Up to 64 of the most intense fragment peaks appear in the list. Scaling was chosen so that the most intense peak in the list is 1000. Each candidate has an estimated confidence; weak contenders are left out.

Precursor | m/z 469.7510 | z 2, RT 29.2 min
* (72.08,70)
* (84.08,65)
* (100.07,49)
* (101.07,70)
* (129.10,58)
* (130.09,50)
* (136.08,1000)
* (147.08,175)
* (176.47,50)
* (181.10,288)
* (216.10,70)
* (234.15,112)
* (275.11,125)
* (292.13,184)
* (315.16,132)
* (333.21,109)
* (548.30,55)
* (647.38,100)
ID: YQVSQVSK (0.99)
Modifications: none | Formula: C41H67N11O14 | Precursor mass error: +0.6 ppm | Explained intensity: 77%
Fragment matches:
m/z 234.15: y2 +SK
m/z 333.21: y3 +V
m/z 548.30: y5 +SQ
m/z 647.38: y6 +V
m/z 292.13: b2 +YQ
m/z 129.10: y1-H2O
m/z 130.09: y1-NH3
m/z 275.11: b2-NH3
m/z 315.16: QVS internal
m/z 72.08: imm V
m/z 84.08: imm K-NH3
m/z 101.07: imm Q
m/z 136.08: imm Y

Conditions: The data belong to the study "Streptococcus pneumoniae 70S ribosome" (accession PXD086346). The sample derives from Streptococcus pneumoniae TIGR4. Sample details: strain: TIGR4; material: purified 70S ribosome; extract: in-gel trypsin digest, three gel slices. Cleaved with trypsin. The spectra were recorded on Q Exactive HF.